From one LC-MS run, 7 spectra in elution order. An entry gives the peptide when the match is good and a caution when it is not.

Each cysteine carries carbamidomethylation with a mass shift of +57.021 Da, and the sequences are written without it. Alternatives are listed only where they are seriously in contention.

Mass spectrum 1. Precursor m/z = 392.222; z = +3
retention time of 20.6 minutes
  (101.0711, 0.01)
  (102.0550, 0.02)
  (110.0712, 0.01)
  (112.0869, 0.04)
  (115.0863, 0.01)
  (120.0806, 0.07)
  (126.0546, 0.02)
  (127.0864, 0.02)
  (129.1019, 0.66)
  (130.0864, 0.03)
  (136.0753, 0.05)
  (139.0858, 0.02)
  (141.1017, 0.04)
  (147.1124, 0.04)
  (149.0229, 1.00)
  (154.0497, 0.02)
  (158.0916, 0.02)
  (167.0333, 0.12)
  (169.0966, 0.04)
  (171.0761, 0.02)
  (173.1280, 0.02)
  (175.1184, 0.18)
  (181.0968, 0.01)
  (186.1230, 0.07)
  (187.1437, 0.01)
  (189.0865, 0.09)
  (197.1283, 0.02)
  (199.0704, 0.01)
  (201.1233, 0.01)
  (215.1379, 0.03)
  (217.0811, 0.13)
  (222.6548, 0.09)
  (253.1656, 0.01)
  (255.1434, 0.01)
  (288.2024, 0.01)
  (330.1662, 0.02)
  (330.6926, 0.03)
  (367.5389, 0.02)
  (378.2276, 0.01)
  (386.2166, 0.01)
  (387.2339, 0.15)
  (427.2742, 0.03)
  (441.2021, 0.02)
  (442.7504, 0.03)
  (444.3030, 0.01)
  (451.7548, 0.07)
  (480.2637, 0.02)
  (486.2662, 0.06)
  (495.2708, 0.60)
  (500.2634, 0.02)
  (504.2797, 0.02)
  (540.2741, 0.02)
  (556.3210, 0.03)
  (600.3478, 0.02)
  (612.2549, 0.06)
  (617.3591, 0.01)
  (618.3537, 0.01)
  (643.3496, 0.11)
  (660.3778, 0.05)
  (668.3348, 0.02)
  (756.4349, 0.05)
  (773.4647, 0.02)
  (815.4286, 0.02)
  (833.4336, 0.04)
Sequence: INSSLSELRR
Probability: 90%
Cleavages seen: 4 of 9
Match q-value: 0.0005
Explained peaks: 175.12 is y1; 387.23 is y6(2+); 643.35 is y5-NH3; 222.65 is y3(2+); 660.38 is y5; 756.43 is y6-NH3; 112.09 is imm R-NH3; 330.69 is y5(2+); 427.27 is y3-NH3; 556.32 is y4-NH3; 158.09 is y1-NH3; 102.06 is imm E; 773.46 is y6; 386.22 is prec-H2O(3+); 444.30 is y3; 378.23 is y6-H2O(2+)

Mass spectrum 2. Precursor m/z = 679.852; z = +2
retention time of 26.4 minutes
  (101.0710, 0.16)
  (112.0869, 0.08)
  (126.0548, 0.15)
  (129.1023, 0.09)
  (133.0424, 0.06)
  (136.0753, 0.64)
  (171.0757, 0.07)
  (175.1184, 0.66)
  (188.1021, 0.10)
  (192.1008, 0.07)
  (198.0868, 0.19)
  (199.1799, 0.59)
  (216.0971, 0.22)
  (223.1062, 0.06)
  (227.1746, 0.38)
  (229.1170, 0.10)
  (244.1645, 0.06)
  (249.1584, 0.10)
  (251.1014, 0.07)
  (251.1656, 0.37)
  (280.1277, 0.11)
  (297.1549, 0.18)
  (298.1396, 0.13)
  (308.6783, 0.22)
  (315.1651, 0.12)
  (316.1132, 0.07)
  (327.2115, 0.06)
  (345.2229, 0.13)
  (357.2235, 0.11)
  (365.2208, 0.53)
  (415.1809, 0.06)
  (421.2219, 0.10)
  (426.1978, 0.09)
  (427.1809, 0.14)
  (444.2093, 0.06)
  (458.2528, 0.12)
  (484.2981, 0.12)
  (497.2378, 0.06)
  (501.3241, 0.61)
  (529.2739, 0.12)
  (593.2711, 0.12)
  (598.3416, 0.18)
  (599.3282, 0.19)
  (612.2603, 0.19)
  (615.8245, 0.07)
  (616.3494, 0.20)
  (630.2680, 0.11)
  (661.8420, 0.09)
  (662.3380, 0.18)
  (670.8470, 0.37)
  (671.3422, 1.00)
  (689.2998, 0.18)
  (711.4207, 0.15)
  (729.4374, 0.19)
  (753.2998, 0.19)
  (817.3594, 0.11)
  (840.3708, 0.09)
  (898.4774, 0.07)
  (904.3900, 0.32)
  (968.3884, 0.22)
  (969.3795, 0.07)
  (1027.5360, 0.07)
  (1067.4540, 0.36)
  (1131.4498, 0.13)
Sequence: no peptide assigned
A peptide near this m/z would explain some peaks: ILYSQCGDVM[+15.9949]R, 2+, precursor 679.31. Ions: 175.12 is y1; 227.17 is b2; 421.22 is y3; 593.27 is y5; 753.30 is y6; 968.39 is y8; 1131.45 is y9

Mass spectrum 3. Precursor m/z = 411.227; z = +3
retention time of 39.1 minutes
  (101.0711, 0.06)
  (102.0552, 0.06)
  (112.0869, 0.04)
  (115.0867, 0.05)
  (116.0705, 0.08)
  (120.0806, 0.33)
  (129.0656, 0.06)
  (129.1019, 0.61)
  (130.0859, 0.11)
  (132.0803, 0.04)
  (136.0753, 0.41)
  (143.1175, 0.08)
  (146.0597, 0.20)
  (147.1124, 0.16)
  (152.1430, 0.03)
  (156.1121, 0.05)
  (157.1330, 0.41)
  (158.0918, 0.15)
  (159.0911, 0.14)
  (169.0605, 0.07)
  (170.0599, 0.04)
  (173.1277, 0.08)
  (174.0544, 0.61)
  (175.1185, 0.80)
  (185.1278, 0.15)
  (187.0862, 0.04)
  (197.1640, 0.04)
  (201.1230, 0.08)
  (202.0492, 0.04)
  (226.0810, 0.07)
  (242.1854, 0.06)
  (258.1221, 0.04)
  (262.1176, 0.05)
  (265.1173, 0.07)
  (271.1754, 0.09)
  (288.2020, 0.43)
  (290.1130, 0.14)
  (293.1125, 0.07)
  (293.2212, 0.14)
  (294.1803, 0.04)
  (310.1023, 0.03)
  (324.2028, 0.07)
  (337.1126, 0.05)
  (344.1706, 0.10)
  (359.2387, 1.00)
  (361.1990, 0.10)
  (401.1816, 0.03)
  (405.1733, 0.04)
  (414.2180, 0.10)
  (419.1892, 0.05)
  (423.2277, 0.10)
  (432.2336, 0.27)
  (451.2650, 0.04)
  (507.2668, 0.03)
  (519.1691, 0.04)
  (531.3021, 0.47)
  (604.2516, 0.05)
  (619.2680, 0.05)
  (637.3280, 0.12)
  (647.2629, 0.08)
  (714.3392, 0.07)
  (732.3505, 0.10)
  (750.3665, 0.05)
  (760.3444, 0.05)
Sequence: VFTEGEPLALR
Probability: 90%
Cleavages seen: 4 of 10
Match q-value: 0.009
Explained peaks: 359.24 is y3; 175.12 is y1; 288.20 is y2; 120.08 is imm F; 158.09 is y1-NH3; 271.18 is y2-NH3; 102.06 is imm E; 760.34 is b7; 112.09 is imm R-NH3

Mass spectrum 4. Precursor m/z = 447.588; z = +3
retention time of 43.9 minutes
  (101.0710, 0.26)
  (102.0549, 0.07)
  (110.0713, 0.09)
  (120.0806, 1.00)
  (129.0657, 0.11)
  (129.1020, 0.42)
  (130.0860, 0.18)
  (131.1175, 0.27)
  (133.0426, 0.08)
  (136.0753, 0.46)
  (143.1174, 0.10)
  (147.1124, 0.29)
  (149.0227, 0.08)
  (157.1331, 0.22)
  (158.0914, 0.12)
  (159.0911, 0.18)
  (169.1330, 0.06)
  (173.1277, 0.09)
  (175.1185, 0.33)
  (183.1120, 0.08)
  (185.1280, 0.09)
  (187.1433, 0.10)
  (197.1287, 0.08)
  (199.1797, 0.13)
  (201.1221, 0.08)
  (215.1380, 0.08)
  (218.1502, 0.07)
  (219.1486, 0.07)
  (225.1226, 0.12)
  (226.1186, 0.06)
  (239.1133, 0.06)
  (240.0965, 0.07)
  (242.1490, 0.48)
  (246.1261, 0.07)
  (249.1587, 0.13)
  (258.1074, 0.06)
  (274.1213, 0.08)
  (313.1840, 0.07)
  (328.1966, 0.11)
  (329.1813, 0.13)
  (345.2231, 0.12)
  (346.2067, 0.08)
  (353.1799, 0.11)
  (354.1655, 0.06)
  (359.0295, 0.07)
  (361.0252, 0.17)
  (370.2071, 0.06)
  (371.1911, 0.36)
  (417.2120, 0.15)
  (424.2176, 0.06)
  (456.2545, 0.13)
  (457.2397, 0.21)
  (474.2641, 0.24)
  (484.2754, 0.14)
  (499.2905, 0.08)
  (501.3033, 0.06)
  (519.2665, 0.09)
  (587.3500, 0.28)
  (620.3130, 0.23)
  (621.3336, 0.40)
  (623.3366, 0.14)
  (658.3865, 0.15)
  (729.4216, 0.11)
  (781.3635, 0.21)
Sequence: LQELQAALQQAK
Probability: 99%
Cleavages seen: 10 of 11
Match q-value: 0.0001
Explained peaks: 242.15 is b2; 129.10 is y1-H2O; 371.19 is b3; 147.11 is y1; 587.35 is y5; 101.07 is imm Q; 474.26 is y4; 457.24 is y4-NH3; 130.09 is y1-NH3; 658.39 is y6; 484.28 is b4; 456.25 is y4-H2O; 329.18 is y3-NH3; 225.12 is b2-NH3; 328.20 is y3-H2O; 729.42 is y7; 353.18 is b3-H2O; 346.21 is y3; 201.12 is y2-NH3; 218.15 is y2; 102.05 is imm E; 313.18 is int. LQA; 370.21 is int. LQQ; 354.17 is b3-NH3

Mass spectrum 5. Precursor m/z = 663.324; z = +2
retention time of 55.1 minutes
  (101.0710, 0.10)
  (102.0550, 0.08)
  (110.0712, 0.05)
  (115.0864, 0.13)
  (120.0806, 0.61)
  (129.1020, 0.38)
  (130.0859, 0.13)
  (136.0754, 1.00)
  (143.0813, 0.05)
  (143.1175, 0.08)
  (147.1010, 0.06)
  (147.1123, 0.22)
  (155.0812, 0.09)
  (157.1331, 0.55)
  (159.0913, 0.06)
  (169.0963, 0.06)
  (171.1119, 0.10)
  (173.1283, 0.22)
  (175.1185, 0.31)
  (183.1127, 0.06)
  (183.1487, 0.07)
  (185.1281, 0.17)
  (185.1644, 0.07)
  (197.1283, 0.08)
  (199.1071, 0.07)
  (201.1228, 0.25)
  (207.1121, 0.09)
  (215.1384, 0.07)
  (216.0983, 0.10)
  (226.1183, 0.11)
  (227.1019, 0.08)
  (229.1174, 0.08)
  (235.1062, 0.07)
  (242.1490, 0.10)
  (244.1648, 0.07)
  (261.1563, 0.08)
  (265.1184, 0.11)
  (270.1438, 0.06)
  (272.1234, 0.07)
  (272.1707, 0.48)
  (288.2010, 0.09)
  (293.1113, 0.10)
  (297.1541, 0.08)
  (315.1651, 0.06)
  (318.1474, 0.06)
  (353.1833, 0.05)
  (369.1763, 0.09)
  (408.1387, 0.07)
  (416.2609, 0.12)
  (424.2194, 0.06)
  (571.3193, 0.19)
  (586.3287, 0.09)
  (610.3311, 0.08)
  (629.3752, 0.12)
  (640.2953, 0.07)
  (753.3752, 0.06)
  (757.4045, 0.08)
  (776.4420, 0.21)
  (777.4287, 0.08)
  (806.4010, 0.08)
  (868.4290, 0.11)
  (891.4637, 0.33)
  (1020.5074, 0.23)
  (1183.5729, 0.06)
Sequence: AAYEDFNVQLR
Probability: 99%
Cleavages seen: 8 of 10
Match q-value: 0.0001
Explained peaks: 136.08 is imm Y; 120.08 is imm F; 891.46 is y7; 175.12 is y1; 1020.51 is y8; 776.44 is y6; 115.09 is a2; 416.26 is y3; 629.38 is y5; 101.07 is imm Q; 288.20 is y2; 102.06 is imm E; 408.14 is int. YED; 1183.57 is y9; 143.08 is b2

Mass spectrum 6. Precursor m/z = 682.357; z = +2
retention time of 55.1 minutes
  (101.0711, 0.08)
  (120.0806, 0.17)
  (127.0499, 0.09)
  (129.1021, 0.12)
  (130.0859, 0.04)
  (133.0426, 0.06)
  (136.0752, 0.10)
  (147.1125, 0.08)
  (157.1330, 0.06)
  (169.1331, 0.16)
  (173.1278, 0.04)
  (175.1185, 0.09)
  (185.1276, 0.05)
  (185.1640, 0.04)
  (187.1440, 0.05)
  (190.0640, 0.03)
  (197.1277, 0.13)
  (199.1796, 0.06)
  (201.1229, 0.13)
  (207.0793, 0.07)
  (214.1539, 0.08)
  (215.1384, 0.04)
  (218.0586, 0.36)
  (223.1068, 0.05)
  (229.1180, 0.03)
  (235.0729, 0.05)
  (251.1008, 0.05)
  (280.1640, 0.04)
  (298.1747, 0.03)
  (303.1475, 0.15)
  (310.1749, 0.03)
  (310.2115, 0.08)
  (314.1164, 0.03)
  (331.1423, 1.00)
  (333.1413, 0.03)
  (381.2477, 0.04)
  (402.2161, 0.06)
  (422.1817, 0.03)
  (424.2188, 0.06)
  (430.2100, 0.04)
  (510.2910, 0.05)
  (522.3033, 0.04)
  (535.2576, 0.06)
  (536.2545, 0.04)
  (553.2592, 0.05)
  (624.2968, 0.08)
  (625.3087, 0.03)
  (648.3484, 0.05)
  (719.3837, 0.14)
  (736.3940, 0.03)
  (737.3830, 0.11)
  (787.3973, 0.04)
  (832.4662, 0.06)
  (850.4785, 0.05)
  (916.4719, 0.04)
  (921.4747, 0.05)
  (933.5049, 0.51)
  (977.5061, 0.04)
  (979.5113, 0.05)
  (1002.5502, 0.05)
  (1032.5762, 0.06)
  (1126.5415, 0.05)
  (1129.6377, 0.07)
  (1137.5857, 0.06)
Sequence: M[+15.9949]SPVTIALISCR
Probability: 99%
Cleavages seen: 9 of 11
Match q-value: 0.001
Explained peaks: 933.50 is y8; 719.38 is y6; 175.12 is y1; 1129.64 is y10; 207.08 is a2; 1032.58 is y9; 832.47 is y7; 133.04 is imm C(cam); 535.26 is y4; 648.35 is y5; 235.07 is b2; 280.16 is int. PVT-H2O; 916.47 is y8-NH3; 314.12 is b3-H2O; 298.17 is int. PVT; 422.18 is y3

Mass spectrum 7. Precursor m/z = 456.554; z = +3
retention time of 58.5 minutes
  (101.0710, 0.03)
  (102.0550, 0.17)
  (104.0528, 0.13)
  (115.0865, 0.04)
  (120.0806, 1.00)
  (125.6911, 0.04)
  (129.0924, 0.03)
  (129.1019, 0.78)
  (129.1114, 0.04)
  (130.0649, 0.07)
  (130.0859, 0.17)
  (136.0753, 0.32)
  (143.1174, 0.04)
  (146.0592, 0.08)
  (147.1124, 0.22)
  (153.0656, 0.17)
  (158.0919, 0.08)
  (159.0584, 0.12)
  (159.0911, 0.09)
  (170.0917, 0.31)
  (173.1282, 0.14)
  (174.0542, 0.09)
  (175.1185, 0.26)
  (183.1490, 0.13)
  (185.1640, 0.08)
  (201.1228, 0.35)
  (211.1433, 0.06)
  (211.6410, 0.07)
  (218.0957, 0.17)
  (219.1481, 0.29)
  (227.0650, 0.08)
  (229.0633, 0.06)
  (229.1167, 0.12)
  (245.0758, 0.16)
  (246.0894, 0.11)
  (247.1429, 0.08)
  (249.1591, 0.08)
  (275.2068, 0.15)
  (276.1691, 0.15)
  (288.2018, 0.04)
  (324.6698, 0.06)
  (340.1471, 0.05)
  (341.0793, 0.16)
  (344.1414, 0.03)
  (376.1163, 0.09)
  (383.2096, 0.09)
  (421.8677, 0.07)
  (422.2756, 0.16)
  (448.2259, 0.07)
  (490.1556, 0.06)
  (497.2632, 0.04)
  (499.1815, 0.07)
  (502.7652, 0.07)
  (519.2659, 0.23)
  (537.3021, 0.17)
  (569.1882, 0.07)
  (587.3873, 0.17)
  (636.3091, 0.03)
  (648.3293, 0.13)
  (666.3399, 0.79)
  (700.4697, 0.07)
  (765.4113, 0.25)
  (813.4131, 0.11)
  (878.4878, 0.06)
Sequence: NMEDLVEDFKK
Probability: 99%
Cleavages seen: 9 of 10
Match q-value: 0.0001
Explained peaks: 120.08 is imm F; 666.34 is y5; 129.10 is y1-H2O; 201.12 is int. DL-CO; 765.41 is y6; 147.11 is y1; 102.06 is imm E; 537.30 is y4; 130.09 is y1-NH3; 218.10 is a2; 245.08 is int. ED; 422.28 is y3; 276.17 is int. FK; 275.21 is y2; 648.33 is y5-H2O; 104.05 is imm M; 229.12 is int. DL; 246.09 is b2; 383.21 is y6(2+); 376.12 is int. MED; 227.07 is int. ED-H2O; 211.64 is y3(2+); 878.49 is y7; 229.06 is b2-NH3; 324.67 is y5-H2O(2+); 490.16 is b4; 497.26 is y8(2+); 344.14 is int. VED

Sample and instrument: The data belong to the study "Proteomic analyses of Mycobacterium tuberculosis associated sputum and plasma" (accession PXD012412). Organisms in this study: Mycobacterium tuberculosis and Homo sapiens. Conditions of this sample: extract: FASP tryptic digest. Protease for the digest: trypsin. Spectra from Q Exactive, fragmentation method HCD.